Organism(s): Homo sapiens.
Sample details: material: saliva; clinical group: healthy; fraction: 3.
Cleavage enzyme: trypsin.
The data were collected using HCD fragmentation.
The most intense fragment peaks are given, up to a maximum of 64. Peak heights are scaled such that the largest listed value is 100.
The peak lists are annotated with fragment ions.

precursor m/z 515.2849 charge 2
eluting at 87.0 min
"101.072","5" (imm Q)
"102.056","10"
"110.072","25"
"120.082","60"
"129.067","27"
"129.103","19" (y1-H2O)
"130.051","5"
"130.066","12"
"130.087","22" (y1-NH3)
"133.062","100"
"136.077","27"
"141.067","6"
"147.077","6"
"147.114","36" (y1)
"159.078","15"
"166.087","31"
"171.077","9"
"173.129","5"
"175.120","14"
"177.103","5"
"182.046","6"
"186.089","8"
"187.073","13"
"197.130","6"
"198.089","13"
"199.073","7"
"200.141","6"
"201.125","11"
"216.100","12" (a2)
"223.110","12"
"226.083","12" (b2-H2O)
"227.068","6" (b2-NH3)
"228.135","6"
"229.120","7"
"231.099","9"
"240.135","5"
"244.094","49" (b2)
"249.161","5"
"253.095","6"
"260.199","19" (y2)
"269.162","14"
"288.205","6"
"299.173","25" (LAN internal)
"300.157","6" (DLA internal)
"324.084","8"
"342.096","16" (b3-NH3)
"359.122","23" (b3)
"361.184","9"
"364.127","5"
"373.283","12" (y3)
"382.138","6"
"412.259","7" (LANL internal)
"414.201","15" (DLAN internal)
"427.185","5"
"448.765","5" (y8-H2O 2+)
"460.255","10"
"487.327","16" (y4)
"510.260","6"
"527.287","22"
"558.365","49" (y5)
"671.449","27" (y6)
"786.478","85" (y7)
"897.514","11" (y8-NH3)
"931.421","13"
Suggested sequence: N[Deamidated]QDLANLIK (possible, 60%); alternatively NQ[Deamidated]DLANLIK (possible, 40%)
These differ only in where the modification sits.
Taxon: Homo sapiens
Precursor neutral mass: 1028.555 Da